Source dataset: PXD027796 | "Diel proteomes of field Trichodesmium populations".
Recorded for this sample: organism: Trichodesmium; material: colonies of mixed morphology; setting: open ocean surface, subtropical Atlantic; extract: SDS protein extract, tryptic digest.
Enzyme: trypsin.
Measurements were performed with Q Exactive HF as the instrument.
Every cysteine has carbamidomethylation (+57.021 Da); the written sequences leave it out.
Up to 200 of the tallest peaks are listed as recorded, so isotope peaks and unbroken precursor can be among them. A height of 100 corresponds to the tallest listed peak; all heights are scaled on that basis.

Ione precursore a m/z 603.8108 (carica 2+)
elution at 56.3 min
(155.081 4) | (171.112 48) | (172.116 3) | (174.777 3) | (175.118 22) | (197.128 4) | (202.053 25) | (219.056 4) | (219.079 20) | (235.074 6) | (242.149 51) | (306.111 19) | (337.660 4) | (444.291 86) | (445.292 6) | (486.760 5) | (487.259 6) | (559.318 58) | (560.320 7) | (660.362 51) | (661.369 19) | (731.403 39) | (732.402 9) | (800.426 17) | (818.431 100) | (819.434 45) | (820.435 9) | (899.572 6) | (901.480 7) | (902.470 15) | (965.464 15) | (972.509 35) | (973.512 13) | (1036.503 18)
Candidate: AVAM(ox)SATDGLVR
Certainty: almost certain
Alternatives: nothing close
Molecular formula: C49H87N15O18S | Explained intensity: 89% | Bond coverage: 8 of 11 | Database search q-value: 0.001 | Neutral mass: 1205.607 Da | Order not shown by the fragments: A1-V2, G9-V11
Fragment assignments:
m/z 175.118: y1
m/z 444.291: y4
m/z 559.318: y5
m/z 660.362: y6
m/z 731.403: y7
m/z 818.431: y8
m/z 965.464: y9
m/z 1036.503: y10
m/z 171.112: b2
m/z 242.149: b3
m/z 800.426: y8-H2O
m/z 972.509: y10-CH4SO
m/z 219.079: int AM(ox)
m/z 235.074: int M(ox)S
m/z 306.111: int AM(ox)S
m/z 172.116: b2+i
m/z 445.292: y4+i
m/z 560.320: y5+i
m/z 661.369: y6+i
m/z 732.402: y7+i
m/z 819.434: y8+i
m/z 820.435: y8+2i
m/z 973.512: y10-CH4SO+i